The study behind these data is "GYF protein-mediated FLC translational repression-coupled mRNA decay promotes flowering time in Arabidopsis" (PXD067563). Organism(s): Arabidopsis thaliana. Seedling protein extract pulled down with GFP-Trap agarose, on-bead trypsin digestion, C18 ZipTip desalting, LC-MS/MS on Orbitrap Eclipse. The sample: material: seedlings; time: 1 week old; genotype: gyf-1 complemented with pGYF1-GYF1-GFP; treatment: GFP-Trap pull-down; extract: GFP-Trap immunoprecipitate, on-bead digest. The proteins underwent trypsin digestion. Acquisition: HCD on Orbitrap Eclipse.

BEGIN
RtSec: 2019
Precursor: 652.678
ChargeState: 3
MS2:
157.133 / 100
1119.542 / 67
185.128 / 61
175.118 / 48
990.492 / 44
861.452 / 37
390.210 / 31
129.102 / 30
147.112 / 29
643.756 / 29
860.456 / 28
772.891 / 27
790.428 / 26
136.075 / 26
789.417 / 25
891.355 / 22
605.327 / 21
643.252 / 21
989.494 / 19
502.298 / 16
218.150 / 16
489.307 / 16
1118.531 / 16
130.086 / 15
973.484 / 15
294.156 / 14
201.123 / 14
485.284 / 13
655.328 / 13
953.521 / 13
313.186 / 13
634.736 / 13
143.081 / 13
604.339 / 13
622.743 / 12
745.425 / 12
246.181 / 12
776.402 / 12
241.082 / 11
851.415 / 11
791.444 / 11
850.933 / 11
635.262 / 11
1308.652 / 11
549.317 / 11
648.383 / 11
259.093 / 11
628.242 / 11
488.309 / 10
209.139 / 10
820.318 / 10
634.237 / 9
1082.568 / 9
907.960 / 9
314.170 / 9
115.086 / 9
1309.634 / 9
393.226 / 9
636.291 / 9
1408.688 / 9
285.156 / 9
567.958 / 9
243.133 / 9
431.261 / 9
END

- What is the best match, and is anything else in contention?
    AALGVHVAAYEEDKAAAAAK: 99%

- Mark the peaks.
  147.112 [y1+], 218.150 [y2+], 431.261 [y5+], 502.298 [y6+], 745.425 [y8+], 1308.652 [y13+], 772.891 [y15++], 850.933 [y17++], 143.081 [b2+], 313.186 [b4+], 549.317 [b6+], 648.383 [b7+], 953.521 [b10+], 1082.568 [b11+], 129.102 [y1-H2O+], 130.086 [y1-NH3+], 201.123 [y2-NH3+], 115.086 [a2+], 285.156 [internal AAAA], 294.156 [internal GVH], 393.226 [internal GVHV], 136.075 [imm(Y)]

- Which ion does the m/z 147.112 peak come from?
  m/z 147.112 is labelled y1+, which refers to the last residue (K), charge 1+.

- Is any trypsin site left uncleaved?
  Missed cleavage count: 1; located after K14.